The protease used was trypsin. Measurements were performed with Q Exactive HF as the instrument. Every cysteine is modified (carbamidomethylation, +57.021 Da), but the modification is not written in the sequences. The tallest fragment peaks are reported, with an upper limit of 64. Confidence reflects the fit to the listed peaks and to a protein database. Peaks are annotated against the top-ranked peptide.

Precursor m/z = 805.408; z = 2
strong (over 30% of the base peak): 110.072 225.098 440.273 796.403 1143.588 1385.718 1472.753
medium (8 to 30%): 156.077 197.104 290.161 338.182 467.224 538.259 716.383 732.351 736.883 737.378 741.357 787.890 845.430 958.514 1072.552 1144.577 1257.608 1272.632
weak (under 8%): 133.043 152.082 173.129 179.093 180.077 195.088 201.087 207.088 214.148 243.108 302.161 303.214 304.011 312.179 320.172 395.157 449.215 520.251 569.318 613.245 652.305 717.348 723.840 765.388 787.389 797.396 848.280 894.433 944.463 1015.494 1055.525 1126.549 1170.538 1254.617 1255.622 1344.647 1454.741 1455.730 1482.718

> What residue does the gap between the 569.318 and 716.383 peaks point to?
The two peaks differ by 147.065; this matches phenylalanine (F), residue mass 147.068.

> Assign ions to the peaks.
- 303.214: y2 +RK
- 440.273: y3 +H
- 569.318: y4 +E
- 716.383: y5 +F
- 845.430: y6 +E
- 958.514: y7 +I
- 1072.552: y8 +N
- 1143.588: y9 +A
- 1272.632: y10 +E
- 1385.718: y11 +L
- 1472.753: y12 +S
- 736.883: y12^2
- 225.098: b2 +HS
- 338.182: b3 +L
- 467.224: b4 +E
- 538.259: b5 +A
- 652.305: b6 +N
- 765.388: b7 +I
- 894.433: b8 +E
- 1170.538: b10 +FE
- 732.351: b12^2 +HR
- 1055.525: y8-17
- 1254.617: y10-18
- 1454.741: y12-18
- 1455.730: y12-17
- 207.088: b2-18
- 320.172: b3-18
- 449.215: b4-18
- 520.251: b5-18
- 723.840: b12-17^2
- 197.104: a2
- 796.403: precursor-18^2
- 201.087: internal-EA
- 110.072: imm(H)
- 737.378: y12^2 M+1
- 1255.622: y10-18 M+1

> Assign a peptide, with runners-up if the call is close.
{"HSLEANIEFEHRK": "secure"}

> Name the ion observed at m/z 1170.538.
The signal at m/z 1170.538 corresponds to b10, namely the first 10 residues (HSLEANIEFE), charge 1+.